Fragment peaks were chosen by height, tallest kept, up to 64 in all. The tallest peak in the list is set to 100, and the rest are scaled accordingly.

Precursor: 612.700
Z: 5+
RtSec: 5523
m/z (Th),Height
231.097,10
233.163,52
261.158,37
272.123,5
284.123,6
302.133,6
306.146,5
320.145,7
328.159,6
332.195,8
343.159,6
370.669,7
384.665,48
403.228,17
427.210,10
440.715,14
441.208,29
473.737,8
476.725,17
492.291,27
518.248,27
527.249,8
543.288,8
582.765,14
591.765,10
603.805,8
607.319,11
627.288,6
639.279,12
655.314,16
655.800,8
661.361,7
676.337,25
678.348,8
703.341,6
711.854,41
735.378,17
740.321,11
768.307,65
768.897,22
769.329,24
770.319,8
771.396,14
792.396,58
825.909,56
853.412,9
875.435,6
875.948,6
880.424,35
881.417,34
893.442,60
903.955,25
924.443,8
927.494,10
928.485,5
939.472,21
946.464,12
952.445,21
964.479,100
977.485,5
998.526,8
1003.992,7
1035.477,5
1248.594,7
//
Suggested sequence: HRSEEEIATEAGVDLASLRDPQHDLDR (confident)
PTMs: none
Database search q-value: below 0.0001
Source protein: Cytochrome b-c1 complex subunit Rieske, mitochondrial (MEDL_60167, A0A8S3V1V5)
Species: Mytilus edulis
Observed mass: 3058.464 Da
Peak labels: int. TE = 231.097; int. GVD = 272.123; int. ATE-H2O = 284.123; int. ATE = 302.133; b5^2 = 320.145; y5^2 = 328.159; int. AGVD = 343.159; b6^2 = 384.665; y3 = 403.228; y7^2 = 440.715; b7^2 = 441.208; b8^2 = 476.725; b9^2 = 527.249; b10-H2O^2 = 582.765; b10^2 = 591.765; b11^2 = 627.288; b5 = 639.279; y5 = 655.314; b12^2 = 655.800; y11^2 = 676.337; y19^3 = 703.341; y12^2 = 711.854; y14^2 = 825.909; y15^2 = 875.435; y7 = 880.424; y16^2 = 903.955; a8 = 924.443; y17^2 = 939.472; b8 = 952.445; y18^2 = 1003.992; b9-H2O = 1035.477

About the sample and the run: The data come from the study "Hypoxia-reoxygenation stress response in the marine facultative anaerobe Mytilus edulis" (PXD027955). In terms of species, the sample is from Mytilus edulis. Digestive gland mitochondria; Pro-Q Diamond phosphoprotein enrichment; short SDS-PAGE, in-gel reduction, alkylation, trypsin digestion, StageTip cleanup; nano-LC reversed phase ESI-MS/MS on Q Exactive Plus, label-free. Experimental condition: material: digestive gland mitochondria; extract: phosphoprotein enrichment; treatment: hypoxia-reoxygenation (10 min anoxia, 15 min reoxygenation). For digestion, trypsin was used.